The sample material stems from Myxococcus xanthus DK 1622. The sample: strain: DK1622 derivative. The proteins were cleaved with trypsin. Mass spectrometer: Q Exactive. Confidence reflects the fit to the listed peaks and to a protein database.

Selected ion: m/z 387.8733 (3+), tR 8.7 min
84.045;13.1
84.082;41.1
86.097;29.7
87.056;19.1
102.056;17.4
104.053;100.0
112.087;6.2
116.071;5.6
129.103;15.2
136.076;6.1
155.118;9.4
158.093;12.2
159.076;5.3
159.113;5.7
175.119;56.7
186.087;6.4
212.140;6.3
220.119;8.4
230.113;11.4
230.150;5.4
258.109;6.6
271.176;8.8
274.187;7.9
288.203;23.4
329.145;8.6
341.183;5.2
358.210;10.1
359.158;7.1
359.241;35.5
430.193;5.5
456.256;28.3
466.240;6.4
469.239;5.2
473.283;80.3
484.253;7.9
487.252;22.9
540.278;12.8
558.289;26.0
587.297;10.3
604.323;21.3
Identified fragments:
84.05  imm. E-H2O
84.08  imm. K-NH3
86.10  imm. L/I
87.06  imm. N
102.06  imm. E
104.05  imm. M
112.09  imm. R-NH3
158.09  y_1-NH3
175.12  y_1
186.09  internal NA
212.14  b_2-H2O
230.11  internal TQ
230.15  b_2
258.11  internal QE
271.18  y_2-NH3
288.20  y_2
329.15  internal QEA
341.18  b_3-NH3
358.21  b_3
359.16  internal TQE
359.24  y_3
430.19  internal TQEA
456.26  y_4-NH3
469.24  b_4-H2O
473.28  y_4
487.25  b_4
540.28  b_5-H2O
558.29  b_5
587.30  y_5-NH3
604.32  y_5
First choice: KTQEAMNAIR (confidence 99%)
Modifications: none
Calculated monoisotopic mass: 1160.5972 Da
Intensity explained: 89%
Backbone bonds with an ion: 8 of 9
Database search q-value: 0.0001
Source protein: PspA/IM30 family protein (MXAN_5703, Q1D0I2)
Residues whose order the peaks leave open: K1-T2